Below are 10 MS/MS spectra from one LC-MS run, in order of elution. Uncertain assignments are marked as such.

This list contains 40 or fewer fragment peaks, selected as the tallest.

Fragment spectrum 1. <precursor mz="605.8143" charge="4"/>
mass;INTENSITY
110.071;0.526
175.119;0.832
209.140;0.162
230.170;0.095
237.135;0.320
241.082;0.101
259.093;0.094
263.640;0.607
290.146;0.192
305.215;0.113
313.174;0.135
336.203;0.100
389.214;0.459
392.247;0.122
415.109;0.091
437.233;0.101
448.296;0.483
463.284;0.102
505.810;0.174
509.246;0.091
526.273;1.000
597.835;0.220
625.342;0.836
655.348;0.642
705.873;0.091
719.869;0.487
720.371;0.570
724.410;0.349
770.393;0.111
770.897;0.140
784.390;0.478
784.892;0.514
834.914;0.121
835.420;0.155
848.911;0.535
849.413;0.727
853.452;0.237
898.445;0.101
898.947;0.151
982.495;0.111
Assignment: [+304.2071]-SAK[+304.2071]DS[-18.0106]DDEEEVVHVDR (likely, 80%); or [+304.2071]-SAK[+304.2071]DSD[-18.0106]DEEEVVHVDR (long shot, 5%)
These differ only in where the modification sits.
What each peak is, assuming the first: 110.07 is imm H, 175.12 is y1, 209.14 is int VH-CO, 237.14 is int VH, 241.08 is int EE-H2O, 259.09 is int EE, 263.64 is y4 2+, 290.15 is y2, 305.22 is whole tag, 313.17 is y5 2+, 336.20 is int VVH, 389.21 is y3, 392.25 is b1, 415.11 is int DS[-18.0106]DD, 448.30 is b3 2+, 463.28 is b2, 505.81 is b4 2+, 509.25 is y4-NH3, 526.27 is y4, 597.84 is b6 2+, 625.34 is y5, 655.35 is b7 2+, 719.87 is b8 2+, 720.37 is b8 2+ M+1, 724.41 is y6, 784.39 is b9 2+, 784.89 is b9 2+ M+1, 848.91 is b10 2+, 849.41 is b10 2+ M+1, 853.45 is y7, 898.45 is b11 2+, 898.95 is b11 2+ M+1, 982.50 is y8

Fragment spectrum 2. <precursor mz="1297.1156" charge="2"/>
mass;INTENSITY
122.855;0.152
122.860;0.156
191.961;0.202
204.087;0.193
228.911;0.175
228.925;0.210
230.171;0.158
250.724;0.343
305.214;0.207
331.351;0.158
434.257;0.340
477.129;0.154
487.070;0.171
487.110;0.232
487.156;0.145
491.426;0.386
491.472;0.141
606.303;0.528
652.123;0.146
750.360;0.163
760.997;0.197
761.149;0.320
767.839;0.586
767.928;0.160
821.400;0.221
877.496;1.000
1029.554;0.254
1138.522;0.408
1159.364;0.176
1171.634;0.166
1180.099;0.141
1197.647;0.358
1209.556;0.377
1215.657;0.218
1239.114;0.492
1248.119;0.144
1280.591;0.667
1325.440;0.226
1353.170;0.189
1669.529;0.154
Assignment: [+304.2071]-EGDGSATTDAAPATS[+79.9663]PK[+304.2071]AEE (likely, 80%); or [+304.2071]-EGDGSATTDAAPAT[+79.9663]SPK[+304.2071]AEE (long shot, 10%)
These differ only in where the modification sits.
What each peak is, assuming the first: 305.21 is whole tag, 434.26 is b1, 606.30 is b3, 750.36 is b5, 821.40 is b6, 877.50 is y5, 1138.52 is b9, 1209.56 is b10, 1215.66 is y9-H3PO4, 1248.12 is parent-H3PO4 2+, 1280.59 is b11

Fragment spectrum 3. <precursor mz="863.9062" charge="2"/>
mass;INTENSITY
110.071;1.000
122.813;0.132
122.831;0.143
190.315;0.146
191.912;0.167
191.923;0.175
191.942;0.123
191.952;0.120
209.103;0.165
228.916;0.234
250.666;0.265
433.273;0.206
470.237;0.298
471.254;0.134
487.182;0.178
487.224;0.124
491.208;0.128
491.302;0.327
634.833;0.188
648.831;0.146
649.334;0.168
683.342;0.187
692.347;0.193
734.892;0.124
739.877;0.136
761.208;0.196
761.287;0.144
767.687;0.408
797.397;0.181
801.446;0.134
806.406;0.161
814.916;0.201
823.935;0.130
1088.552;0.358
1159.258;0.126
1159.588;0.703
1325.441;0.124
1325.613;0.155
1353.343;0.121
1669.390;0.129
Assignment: [+304.2071]-QLS[+79.9663]ADSAEAHSLN (very likely, 95%)
Monoisotopic mass: 1725.7895 Da | Precursor mass error: +4.8 ppm | Stretches of unproven order: L2-A9, H10-N13
What each peak is: 110.07 is imm H, 433.27 is b1, 470.24 is y4, 648.83 is b10-H3PO4 2+, 649.33 is b10-H3PO4 2+ M+1, 692.35 is b11-H3PO4 2+, 801.45 is b5-H3PO4, 814.92 is parent-H3PO4 2+, 1088.55 is b8-H3PO4, 1159.59 is b9-H3PO4

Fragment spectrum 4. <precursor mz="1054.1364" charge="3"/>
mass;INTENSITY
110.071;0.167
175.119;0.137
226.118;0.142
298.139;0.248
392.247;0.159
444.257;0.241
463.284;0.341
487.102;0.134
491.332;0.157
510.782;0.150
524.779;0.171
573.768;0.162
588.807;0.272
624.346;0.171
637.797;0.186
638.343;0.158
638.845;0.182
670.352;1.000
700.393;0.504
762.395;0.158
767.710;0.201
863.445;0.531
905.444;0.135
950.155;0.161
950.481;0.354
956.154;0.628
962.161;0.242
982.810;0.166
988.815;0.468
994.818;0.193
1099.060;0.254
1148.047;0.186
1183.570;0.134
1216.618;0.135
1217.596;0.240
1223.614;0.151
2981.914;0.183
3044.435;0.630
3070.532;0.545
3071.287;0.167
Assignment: [+304.2071]-SAPAS[+79.9663]PNHAGVLSAHSSGAQT[+79.9663]PESLS[+79.9663]R (long shot, 25%); or [+304.2071]-SAPAS[+79.9663]PNHAGVLSAHSSGAQT[+79.9663]PES[+79.9663]LSR (long shot, 20%); or [+304.2071]-SAPAS[+79.9663]PNHAGVLSAHS[+79.9663]SGAQTPESLS[+79.9663]R (long shot, 10%); or [+304.2071]-SAPAS[+79.9663]PNHAGVLSAHS[+79.9663]SGAQTPES[+79.9663]LSR (long shot, 10%); or another sequence or form (long shot, 35%)
These differ only in where the modification sits.
What each peak is, assuming the first: 110.07 is imm H, 175.12 is y1, 392.25 is b1, 444.26 is y4-H3PO4, 463.28 is b2, 524.78 is b8-H3PO4 2+, 573.77 is b8 2+, 588.81 is b10-H3PO4 2+, 637.80 is b10 2+, 638.34 is b11-H3PO4 2+, 638.85 is b11-H3PO4 2+ M+1, 670.35 is y6-H3PO4, 700.39 is b5-H3PO4, 1148.05 is b21-H3PO4 2+

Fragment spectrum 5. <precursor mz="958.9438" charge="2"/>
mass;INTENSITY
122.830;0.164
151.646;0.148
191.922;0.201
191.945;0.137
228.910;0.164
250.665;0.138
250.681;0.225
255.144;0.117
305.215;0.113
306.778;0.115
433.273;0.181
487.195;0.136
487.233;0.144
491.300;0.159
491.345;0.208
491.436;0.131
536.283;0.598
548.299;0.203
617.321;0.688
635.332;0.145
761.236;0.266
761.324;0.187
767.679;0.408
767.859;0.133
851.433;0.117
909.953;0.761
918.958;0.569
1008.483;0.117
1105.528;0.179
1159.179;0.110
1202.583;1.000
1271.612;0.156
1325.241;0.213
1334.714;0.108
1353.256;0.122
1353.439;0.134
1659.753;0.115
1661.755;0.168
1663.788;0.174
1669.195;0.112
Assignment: [+304.2071]-QDS[+79.9663]PPPPYDTYPR (near certain, 99%)
Monoisotopic mass: 1915.8678 Da | Precursor mass error: +2.7 ppm | Stretches of unproven order: P6-D9, T10-R13
What each peak is: 255.14 is y2-NH3, 305.22 is whole tag, 433.27 is b1, 536.28 is y4, 548.30 is b2, 617.32 is b3-H3PO4, 909.95 is parent-H3PO4 2+, 1008.48 is y8, 1105.53 is y9, 1202.58 is y10, 1271.61 is y11-H3PO4

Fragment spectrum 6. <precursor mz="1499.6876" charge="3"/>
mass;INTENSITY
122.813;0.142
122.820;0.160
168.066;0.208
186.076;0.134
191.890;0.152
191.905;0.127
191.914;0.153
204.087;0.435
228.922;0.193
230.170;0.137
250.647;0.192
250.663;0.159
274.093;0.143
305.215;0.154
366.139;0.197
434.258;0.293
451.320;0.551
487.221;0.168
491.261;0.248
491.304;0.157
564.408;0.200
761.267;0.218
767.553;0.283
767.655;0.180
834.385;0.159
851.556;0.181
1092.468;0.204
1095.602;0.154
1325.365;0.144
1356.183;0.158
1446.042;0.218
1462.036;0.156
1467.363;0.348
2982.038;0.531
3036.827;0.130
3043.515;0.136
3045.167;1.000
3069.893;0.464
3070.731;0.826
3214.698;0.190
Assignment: [+304.2071]-ES[+79.9663]ESDQ[+0.9840]EPEEEIGM[+15.9949]TSEK[+304.2071]NDETESTETSVLK[+304.2071] (long shot, 25%); or [+304.2071]-ES[+79.9663]ESDQEPEEEIGM[+15.9949]TSEK[+304.2071]N[+0.9840]DETESTETSVLK[+304.2071] (long shot, 10%); or [+304.2071]-ESESDQEPEEEIGM[+15.9949]TSEK[+304.2071]NDETES[+79.9663]TETSVLK[+304.2071] isolated at M+1 (long shot, 5%); or another sequence or form (toss-up, 60%)
What each peak is, assuming the first: 305.22 is whole tag, 434.26 is b1, 451.32 is y1, 564.41 is y2, 834.39 is b5-H3PO4, 851.56 is y5, 1092.47 is b7-H3PO4

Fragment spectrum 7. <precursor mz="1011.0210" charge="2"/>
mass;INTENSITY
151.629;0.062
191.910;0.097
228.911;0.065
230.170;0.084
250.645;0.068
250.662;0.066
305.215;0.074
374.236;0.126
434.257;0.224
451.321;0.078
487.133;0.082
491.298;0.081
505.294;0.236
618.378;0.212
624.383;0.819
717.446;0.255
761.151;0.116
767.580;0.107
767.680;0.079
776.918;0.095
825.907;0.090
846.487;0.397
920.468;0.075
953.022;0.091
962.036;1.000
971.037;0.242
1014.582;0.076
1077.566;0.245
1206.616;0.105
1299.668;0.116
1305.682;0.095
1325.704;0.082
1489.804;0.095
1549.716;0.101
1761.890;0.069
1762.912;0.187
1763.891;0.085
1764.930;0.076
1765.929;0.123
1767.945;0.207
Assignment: [+304.2071]-EALVEPASES[+79.9663]PRPALA (very likely, 95%)
Monoisotopic mass: 2020.0203 Da | Precursor mass error: +3.5 ppm | Stretches of unproven order: P6-A7, S8-S10, P11-R12, P13-A16
What each peak is: 305.22 is whole tag, 434.26 is b1, 505.29 is b2, 618.38 is b3, 624.38 is y6, 717.45 is b4, 776.92 is b12-H3PO4 2+, 825.91 is b12 2+, 846.49 is b5, 962.04 is parent-H3PO4 2+, 1014.58 is b7, 1077.57 is y11-H3PO4, 1206.62 is y12-H3PO4, 1299.67 is b10-H3PO4, 1305.68 is y13-H3PO4, 1489.80 is y15-H3PO4

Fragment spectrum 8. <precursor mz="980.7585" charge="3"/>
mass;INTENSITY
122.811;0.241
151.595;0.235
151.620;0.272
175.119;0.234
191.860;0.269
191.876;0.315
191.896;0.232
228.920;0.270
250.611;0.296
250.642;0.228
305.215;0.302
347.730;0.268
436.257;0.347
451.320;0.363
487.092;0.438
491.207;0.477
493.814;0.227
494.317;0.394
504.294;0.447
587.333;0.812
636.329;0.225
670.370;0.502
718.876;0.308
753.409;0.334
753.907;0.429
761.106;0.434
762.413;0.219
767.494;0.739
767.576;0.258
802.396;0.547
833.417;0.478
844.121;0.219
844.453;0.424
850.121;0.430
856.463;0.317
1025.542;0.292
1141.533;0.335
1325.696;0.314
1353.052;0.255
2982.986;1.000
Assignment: [+304.2071]-MGPSSS[+79.9663]PIPS[+79.9663]PS[+79.9663]PS[+79.9663]PTDSK[+304.2071]R (toss-up, 50%); or [+304.2071]-MGPSS[+79.9663]SPIPS[+79.9663]PS[+79.9663]PS[+79.9663]PTDSK[+304.2071]R (long shot, 20%); or [+304.2071]-MGPS[+79.9663]SSPIPS[+79.9663]PS[+79.9663]PS[+79.9663]PTDSK[+304.2071]R (long shot, 15%); or another sequence or form (long shot, 15%)
These differ only in where the modification sits.
What each peak is, assuming the first: 175.12 is y1, 305.22 is whole tag, 347.73 is y3 2+, 436.26 is b1, 504.29 is y6 2+, 587.33 is y8-H3PO4 2+, 636.33 is y8 2+, 833.42 is b6-H3PO4, 1141.53 is b8

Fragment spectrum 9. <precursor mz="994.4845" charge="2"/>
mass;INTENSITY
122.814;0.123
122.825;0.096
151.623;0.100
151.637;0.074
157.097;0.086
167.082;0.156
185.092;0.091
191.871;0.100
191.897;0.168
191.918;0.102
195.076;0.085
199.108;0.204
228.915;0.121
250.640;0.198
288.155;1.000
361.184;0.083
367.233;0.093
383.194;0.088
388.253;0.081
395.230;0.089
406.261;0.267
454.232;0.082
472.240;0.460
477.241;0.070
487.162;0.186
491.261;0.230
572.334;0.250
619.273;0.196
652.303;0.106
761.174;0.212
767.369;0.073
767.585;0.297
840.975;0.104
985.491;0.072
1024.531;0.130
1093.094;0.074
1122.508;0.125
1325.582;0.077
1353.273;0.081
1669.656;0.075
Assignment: [+304.2071]-TPS[+79.9663]PPEEPSPLPSPTA (very likely, 85%); or another sequence or form (long shot, 15%)
Monoisotopic mass: 1986.9512 Da | Precursor mass error: +1.6 ppm | Stretches of unproven order: P2-P4, P5-E7, P8-L11, P12-S13, P14-A16
What each peak is: 157.10 is int PS-CO, 167.08 is int PS-H2O, 185.09 is int PS, 199.11 is int PT, 288.16 is y3, 383.19 is int PSPT, 395.23 is int PSPL, 406.26 is b1, 454.23 is y5-H2O, 472.24 is y5, 572.33 is b3-H3PO4, 652.30 is b3-H2O, 767.37 is b4, 985.49 is parent-H2O 2+, 1024.53 is b7-H3PO4, 1122.51 is b7

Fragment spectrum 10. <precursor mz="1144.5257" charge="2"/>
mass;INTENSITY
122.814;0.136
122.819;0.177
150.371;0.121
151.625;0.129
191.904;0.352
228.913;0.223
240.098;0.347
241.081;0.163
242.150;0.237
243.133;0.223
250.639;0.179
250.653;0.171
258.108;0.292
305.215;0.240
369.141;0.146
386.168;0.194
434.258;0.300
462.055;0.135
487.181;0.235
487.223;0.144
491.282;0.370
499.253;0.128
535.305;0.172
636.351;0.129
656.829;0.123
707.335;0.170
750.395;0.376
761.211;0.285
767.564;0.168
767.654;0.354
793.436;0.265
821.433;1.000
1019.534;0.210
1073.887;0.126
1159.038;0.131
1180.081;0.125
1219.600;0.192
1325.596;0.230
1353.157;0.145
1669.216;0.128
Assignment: [+304.2071]-ETTGGAPTMS[+79.9663]PDLEQEQL (very likely, 90%)
Monoisotopic mass: 2287.0252 Da | Precursor mass error: +5.1 ppm | Stretches of unproven order: P7-T8, M9-L18
What each peak is: 242.15 is y2-H2O, 243.13 is y2-NH3, 305.22 is whole tag, 386.17 is int QEQ, 434.26 is b1, 499.25 is y4-H2O, 535.31 is b2, 636.35 is b3, 750.40 is b5, 793.44 is a6, 821.43 is b6, 1019.53 is b8, 1219.60 is b10-H3PO4

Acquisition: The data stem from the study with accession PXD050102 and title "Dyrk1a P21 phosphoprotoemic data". The sample was prepared from Mus musculus. Whole brains snap-frozen, trypsin-digested, fractionated by solid-phase extraction; phosphopeptides enriched by site-specific antibody immunoaffinity (protein A beads); LC-MS/MS on Orbitrap Fusion. The sample: material: whole brain; time: postnatal day 21; extract: phosphopeptide immunoaffinity enrichment. Proteolysis was carried out with trypsin. Instrument = Orbitrap Fusion; fragmentation = HCD.